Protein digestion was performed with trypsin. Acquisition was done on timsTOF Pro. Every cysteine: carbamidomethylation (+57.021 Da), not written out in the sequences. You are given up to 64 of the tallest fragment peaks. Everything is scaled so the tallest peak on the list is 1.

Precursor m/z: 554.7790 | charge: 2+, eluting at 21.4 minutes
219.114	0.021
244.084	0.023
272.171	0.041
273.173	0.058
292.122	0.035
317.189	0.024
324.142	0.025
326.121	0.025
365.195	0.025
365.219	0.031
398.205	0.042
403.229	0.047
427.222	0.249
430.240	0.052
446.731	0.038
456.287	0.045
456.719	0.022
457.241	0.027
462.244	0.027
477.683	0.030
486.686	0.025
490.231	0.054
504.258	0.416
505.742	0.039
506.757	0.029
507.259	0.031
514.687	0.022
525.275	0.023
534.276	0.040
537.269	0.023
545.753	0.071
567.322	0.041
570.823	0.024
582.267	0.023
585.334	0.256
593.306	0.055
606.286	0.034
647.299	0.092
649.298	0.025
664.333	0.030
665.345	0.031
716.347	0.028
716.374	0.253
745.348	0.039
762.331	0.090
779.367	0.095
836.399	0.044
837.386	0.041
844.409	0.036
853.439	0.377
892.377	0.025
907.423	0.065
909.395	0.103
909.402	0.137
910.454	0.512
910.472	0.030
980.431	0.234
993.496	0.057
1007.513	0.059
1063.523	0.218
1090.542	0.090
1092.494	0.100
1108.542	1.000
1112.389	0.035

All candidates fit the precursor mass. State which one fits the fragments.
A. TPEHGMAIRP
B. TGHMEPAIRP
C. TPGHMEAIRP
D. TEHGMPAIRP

C

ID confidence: secure
Peak assignments:
- y2, 272.17
- y4, 456.29
- y5, 585.33
- y6, 716.37
- y7, 853.44
- y7(2+), 427.22
- y8, 910.45
- y9, 1007.51
- y9(2+), 504.26
- b8, 837.39
- b9, 993.50
- y5-18, 567.32
- y7-17, 836.40
- y8-18(2+), 446.73